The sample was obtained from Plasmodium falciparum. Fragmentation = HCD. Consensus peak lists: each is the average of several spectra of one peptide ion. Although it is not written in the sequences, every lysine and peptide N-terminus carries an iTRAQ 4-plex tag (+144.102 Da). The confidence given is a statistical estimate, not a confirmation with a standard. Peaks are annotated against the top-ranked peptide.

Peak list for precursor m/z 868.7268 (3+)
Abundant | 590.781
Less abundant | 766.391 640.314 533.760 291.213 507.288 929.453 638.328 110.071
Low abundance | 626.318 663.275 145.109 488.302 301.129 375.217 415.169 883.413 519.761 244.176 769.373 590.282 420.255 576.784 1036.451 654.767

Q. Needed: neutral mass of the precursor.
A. Evaluating 3 × (m/z − 1.00728) gives 2603.159 Da.

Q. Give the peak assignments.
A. 110.071 H immonium | 145.109 tag ion | 244.176 b1 | 291.213 y1 | 301.129 int YH | 375.217 b2 | 415.169 int YHN | 420.255 y2 | 488.302 b3 | 507.288 y3 | 533.760 b7++ | 590.781 b8++ | 638.328 y4 | 640.314 b9++ | 654.767 y10-NH3++ | 663.275 y10++ | 766.391 b5 | 769.373 y5 | 883.413 y6 | 929.453 b6

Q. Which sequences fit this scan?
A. VMIYDYHNVPDDDNMMSEK (99%)